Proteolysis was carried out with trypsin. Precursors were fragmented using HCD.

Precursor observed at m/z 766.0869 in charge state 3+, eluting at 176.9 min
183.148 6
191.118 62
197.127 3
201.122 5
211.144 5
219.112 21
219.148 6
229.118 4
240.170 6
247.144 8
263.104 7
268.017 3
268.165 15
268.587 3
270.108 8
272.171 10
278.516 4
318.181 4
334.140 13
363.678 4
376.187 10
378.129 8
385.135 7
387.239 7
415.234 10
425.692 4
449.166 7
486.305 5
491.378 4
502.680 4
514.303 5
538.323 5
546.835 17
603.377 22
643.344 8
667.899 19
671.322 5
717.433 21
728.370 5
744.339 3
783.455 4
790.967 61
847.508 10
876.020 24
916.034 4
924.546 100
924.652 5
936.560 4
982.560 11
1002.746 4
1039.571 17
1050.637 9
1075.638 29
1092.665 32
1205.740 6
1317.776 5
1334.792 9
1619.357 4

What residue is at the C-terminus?
Arginine, i.e. R.

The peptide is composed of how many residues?
It has 20 residues.

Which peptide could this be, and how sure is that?
AFDDPGIFVEIPLVNQIRPR, 99%

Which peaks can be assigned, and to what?
y2+ at 272.171, y6+ at 783.455, y9+ at 1092.665, y9++ at 546.835, y10+ at 1205.740, y10++ at 603.377, y11+ at 1334.792, y11++ at 667.899, y12++ at 717.433, y13++ at 790.967, y14++ at 847.508, y15++ at 876.020, y16++ at 924.546, y18++ at 1039.571, b2+ at 219.112, b3+ at 334.140, b4+ at 449.166, y9-NH3+ at 1075.638, y9-NH3++ at 538.323, y16-NH3++ at 916.034, a2+ at 191.118, IP-CO internal at 183.148, VE-CO internal at 201.122, IP internal at 211.144, FV-CO internal at 219.148, VE internal at 229.118, FV internal at 247.144, FD internal at 263.104, PGI internal at 268.165, DPG internal at 270.108, GIF internal at 318.181, FVE internal at 376.187, FDD internal at 378.129, DDPG internal at 385.135, PGIF internal at 415.234, PGIFV internal at 514.303, PGIFVE internal at 643.344

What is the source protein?
Type III restriction enzyme, res subunit (CT1730, Q8KBQ4), residues 51 to 70.